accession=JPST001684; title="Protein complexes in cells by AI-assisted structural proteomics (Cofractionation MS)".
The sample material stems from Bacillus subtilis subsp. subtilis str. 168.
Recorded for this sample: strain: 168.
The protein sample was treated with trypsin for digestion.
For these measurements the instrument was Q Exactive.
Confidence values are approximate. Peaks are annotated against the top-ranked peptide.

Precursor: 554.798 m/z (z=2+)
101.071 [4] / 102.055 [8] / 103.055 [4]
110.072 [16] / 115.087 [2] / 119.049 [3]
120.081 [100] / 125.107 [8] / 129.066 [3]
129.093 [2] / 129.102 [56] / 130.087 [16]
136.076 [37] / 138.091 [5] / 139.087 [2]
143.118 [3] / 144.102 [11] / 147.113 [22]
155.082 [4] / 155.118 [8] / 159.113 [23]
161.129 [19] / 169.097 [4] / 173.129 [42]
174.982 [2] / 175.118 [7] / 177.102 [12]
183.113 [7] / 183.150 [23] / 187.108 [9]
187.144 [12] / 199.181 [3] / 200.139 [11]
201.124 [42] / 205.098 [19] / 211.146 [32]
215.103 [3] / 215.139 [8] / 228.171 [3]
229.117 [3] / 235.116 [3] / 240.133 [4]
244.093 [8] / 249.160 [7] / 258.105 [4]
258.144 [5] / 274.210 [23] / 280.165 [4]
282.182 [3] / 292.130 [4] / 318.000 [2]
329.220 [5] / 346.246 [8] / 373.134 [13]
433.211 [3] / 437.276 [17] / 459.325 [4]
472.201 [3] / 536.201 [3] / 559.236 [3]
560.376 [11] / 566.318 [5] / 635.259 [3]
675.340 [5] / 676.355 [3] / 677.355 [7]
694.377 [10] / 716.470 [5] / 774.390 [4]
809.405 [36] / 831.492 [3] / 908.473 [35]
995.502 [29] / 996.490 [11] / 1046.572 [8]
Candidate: no peptide assigned
Observed mass: 1107.581 Da